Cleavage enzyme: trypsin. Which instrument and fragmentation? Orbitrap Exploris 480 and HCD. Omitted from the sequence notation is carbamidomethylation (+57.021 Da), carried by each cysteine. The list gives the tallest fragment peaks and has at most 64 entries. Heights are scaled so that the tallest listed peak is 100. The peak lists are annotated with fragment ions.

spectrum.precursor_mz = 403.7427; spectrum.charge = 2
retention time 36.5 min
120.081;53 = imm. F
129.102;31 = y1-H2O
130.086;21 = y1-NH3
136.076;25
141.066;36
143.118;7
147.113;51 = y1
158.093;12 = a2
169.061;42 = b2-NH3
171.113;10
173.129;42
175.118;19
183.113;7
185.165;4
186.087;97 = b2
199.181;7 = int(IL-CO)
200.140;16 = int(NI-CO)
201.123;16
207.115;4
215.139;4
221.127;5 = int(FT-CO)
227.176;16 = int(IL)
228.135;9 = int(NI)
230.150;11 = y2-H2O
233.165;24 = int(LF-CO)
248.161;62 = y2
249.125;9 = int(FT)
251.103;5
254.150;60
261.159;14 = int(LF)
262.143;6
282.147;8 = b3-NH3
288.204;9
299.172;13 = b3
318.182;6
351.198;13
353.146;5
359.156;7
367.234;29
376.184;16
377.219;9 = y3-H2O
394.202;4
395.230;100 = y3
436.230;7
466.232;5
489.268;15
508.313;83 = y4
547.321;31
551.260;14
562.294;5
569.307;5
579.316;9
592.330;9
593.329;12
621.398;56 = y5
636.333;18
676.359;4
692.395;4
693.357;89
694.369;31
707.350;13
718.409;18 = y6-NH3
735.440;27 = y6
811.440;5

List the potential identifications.
ANILFTK
How sure: 0.99

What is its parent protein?
Retinol dehydrogenase 11 (Rdh11, Q9QYF1), residues 205 to 211; it is shared, with other genes numbering 1.

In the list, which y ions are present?
y1, y2, y3, y4, y5 and y6.